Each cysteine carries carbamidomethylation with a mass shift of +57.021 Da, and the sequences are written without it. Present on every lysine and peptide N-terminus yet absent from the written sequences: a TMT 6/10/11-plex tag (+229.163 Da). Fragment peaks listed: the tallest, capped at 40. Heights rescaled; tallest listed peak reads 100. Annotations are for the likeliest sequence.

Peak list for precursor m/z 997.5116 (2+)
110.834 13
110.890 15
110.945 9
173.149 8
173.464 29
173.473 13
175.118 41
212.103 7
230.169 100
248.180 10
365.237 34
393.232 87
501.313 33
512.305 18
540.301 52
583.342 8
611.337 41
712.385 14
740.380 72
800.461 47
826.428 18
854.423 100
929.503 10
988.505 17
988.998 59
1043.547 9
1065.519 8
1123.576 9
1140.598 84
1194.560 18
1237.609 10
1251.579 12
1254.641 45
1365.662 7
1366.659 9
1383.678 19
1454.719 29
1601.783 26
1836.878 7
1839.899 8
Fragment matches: 175.118 y1 +R, 501.313 y4 +NLV, 800.461 y7 +GLE, 929.503 y8 +E, 1043.547 y9 +N, 1140.598 y10 +P, 1254.641 y11 +N, 1383.678 y12 +E, 1454.719 y13 +A, 1601.783 y14 +F, 393.232 b1 +Y, 540.301 b2 +F, 611.337 b3 +A, 740.380 b4 +E, 854.423 b5 +N, 1065.519 b7 +PN, 1194.560 b8 +E, 1251.579 b9 +G, 1123.576 y10-NH3, 1237.609 y11-NH3, 1365.662 y12-H2O, 1366.659 y12-NH3, 365.237 a1, 512.305 a2, 583.342 a3, 712.385 a4, 826.428 a5, 988.505 p-H2O++, 988.998 p-NH3++, 212.103 int(NP), 230.169 intact tag
Candidate peptides: {"YFAENPNEGLENLVR": "confident, 99%"}
PTMs: only the fixed ones
Calculated mass: 1993.0108 Da
Precursor mass error: -1.1 ppm
Intensity explained: 90%
Bonds covered: 11 of 14
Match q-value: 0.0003
From protein: Bromo domain-containing protein (CTHT_0038800, G0S8N9)
Organism: Chaetomium thermophilum
Measured neutral mass: 1993.009 Da
Stretches of unproven order: L10-E11, N12-V14

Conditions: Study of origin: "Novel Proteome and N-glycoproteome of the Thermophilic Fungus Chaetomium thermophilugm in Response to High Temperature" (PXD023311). Source species: Thermochaetoides thermophila. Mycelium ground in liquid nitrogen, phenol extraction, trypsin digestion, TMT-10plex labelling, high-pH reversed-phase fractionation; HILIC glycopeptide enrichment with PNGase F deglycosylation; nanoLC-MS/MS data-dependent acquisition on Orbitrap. Sample details: strain: CGMCC 3.17990; material: mycelium; medium: CCM medium; time: 3 days growth; temperature: 30, 50 and 55 °C mixed in one TMT set; fraction: 13. Protein digestion was performed with trypsin. Instrument = Q Exactive Plus; fragmentation = HCD.